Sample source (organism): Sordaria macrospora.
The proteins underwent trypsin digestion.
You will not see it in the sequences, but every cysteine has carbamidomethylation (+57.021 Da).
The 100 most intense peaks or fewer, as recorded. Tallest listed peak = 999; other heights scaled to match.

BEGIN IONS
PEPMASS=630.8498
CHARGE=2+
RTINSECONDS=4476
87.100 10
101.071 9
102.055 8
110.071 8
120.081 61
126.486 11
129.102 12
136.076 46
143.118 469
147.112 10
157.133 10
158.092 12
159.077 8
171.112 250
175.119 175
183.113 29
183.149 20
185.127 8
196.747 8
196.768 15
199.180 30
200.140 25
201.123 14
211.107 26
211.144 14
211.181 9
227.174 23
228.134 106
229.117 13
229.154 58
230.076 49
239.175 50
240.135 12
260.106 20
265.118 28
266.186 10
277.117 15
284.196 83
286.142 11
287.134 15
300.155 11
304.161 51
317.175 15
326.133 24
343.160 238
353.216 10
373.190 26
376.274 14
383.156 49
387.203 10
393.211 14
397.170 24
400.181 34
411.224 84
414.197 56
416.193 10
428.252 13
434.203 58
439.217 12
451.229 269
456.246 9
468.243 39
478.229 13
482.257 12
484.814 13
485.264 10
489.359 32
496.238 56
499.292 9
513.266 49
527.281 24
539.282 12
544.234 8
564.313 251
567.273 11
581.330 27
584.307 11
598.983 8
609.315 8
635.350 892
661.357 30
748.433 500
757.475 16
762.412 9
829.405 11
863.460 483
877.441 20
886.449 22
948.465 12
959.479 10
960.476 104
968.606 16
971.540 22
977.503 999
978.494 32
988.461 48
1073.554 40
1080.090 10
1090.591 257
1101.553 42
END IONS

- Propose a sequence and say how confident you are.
  GIINDIAIFER
How sure: very strong, 99%

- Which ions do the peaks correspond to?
  102.055 -> imm. E, 120.081 -> imm. F, 143.118 -> a2+, 157.133 -> int. IA-CO, 158.092 -> y1-NH3+, 171.112 -> b2+, 175.119 -> y1+, 185.127 -> int. IA, 199.180 -> int. II-CO, 200.140 -> int. IN-CO, 201.123 -> int. DI-CO, 227.174 -> int. II, 228.134 -> int. IN, 229.117 -> int. DI, 230.076 -> int. ND, 266.186 -> b3-H2O+, 277.117 -> int. FE, 284.196 -> b3+, 287.134 -> y2-NH3+, 300.155 -> int. DIA, 304.161 -> y2+, 343.160 -> int. IND, 414.197 -> int. NDIA, 434.203 -> y3-NH3+, 451.229 -> y3+, 456.246 -> int. IIND, 496.238 -> b5-NH3+, 513.266 -> b5+, 564.313 -> y4+, 635.350 -> y5+, 748.433 -> y6+, 863.460 -> y7+, 960.476 -> y8-NH3+, 977.503 -> y8+, 1073.554 -> y9-NH3+, 1090.591 -> y9+
Probable co-eluting peptide: VCILLDDIADTGNTITR (3+, m/z 630.66): 260.106 -> b2+, 373.190 -> b3+, 661.357 -> y6+, 762.412 -> y7+, 829.405 -> b7+, 877.441 -> y8+